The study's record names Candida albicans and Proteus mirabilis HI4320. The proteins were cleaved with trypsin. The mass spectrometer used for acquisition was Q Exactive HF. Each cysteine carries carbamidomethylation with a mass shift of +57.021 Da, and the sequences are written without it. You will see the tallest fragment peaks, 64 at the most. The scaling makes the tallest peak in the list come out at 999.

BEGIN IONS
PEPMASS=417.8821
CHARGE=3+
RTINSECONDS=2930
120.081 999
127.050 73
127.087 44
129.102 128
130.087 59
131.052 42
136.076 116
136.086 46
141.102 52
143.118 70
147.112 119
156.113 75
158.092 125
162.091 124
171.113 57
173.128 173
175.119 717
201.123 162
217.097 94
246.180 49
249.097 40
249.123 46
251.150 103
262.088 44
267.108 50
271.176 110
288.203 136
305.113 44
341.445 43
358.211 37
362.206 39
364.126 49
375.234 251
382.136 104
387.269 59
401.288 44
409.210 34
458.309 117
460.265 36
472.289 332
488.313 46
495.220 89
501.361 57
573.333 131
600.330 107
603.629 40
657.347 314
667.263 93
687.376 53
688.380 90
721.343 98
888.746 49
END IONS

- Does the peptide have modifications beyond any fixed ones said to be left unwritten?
  No, none.

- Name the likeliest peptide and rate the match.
  1. GDLHEDLPSIR - confident

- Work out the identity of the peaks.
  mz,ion
158.092,y1-NH3
175.119,y1
271.176,y2-NH3
288.203,y2
358.211,y3-NH3
364.126,internal HED-H2O
375.234,y3
382.136,internal HED
472.289,y4
495.220,internal DLHE
667.263,b6

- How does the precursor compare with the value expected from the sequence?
  Against the calculated m/z of 417.8824, the error is -0.8 ppm.

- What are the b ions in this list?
  b6.

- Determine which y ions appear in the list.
  y1, y2, y3 and y4.

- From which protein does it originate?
  tRNA dimethylallyltransferase (miaA, B4F265, Proteus mirabilis), residues 237 to 247.